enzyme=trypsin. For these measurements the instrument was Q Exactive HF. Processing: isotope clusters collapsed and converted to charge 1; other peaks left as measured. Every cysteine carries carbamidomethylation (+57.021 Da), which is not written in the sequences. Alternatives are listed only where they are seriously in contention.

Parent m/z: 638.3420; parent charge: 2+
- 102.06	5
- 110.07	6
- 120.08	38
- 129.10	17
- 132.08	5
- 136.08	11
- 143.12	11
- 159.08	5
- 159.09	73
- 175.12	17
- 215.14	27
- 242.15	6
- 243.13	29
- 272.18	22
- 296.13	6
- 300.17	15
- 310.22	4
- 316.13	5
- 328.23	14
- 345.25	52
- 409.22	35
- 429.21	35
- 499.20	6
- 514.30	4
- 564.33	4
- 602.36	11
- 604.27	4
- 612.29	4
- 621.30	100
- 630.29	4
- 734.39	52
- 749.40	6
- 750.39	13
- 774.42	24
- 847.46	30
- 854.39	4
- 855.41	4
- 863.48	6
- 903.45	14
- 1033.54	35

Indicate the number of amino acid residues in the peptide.
The peptide has 10 residues.

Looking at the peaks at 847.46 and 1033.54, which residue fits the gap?
Taking the difference yields 186.08, in agreement with tryptophan (W), residue mass 186.08.

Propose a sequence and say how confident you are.
IEWIIPDSFR [near certain, 99%]

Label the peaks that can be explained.
621.30 [y5] | 159.09 [immonium W] | 734.39 [y6] | 120.08 [immonium F] | 409.22 [y3] | 1033.54 [y8] | 429.21 [b3] | 847.46 [y7] | 243.13 [b2] | 215.14 [a2] | 272.18 [int. WI-28] | 175.12 [y1] | 300.17 [int. WI] | 316.13 [int. EW] | 102.06 [immonium E] | 604.27 [y5-17]